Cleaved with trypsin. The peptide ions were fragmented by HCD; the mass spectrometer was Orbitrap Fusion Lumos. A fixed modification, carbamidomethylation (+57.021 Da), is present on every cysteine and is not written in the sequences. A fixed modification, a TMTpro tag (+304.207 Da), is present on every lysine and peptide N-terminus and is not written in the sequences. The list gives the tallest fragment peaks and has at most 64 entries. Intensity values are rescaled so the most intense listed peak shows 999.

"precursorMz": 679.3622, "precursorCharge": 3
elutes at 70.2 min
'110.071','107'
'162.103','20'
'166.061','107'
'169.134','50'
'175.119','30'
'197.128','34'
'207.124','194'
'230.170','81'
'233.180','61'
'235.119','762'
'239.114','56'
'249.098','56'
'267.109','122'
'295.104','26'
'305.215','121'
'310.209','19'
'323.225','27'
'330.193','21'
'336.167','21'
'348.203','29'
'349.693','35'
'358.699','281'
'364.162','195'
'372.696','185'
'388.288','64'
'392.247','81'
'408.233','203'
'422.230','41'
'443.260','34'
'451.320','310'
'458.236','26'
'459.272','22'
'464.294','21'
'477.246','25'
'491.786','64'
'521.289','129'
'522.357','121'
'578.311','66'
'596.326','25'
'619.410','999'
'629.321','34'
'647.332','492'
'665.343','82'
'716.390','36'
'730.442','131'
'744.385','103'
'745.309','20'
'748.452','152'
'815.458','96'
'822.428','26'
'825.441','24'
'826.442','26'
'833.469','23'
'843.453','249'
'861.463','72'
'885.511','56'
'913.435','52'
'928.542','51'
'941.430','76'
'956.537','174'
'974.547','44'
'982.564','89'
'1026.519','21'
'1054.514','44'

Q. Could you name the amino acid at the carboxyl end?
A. Lysine, symbol K.

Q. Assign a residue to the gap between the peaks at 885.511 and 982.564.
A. The residue mass of proline (P) is 97.053, which matches the gap of 97.053.

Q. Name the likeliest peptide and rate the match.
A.
#1 SEGS[Phospho]PVLPHEPAK (confidence 99%)

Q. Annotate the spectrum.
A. y1 (451.320) | y2 (522.357) | y3 (619.410) | y3++ (310.209) | y4 (748.452) | y5 (885.511) | y5++ (443.260) | y6 (982.564) | y6++ (491.786) | b1 (392.247) | b2 (521.289) | b3 (578.311) | b4 (745.309) | b6 (941.430) | b7 (1054.514) | y4-H2O (730.442) | b4-H3PO4 (647.332) | b5-H3PO4 (744.385) | b6-H3PO4 (843.453) | b7-H3PO4 (956.537) | a6 (913.435) | a7 (1026.519) | internal PV-CO (169.134) | internal PV (197.128) | internal PH-CO (207.124) | internal PH (235.119) | internal HE-CO (239.114) | internal HE-H2O (249.098) | internal HE (267.109) | internal LPH (348.203) | internal PHE (364.162) | internal LPHE (477.246) | immonium H (110.071) | cleaved tag (305.215)

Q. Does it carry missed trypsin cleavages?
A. The peptide contains none.

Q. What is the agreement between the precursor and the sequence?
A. The deviation from the calculated m/z of 679.3618 is +0.5 ppm.

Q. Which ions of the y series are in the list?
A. y1, y2, y3, y4, y5 and y6.

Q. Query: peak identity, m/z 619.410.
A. The peak at m/z 619.410 is assigned to y3, which represents the last 3 residues (PAK), charge 1+.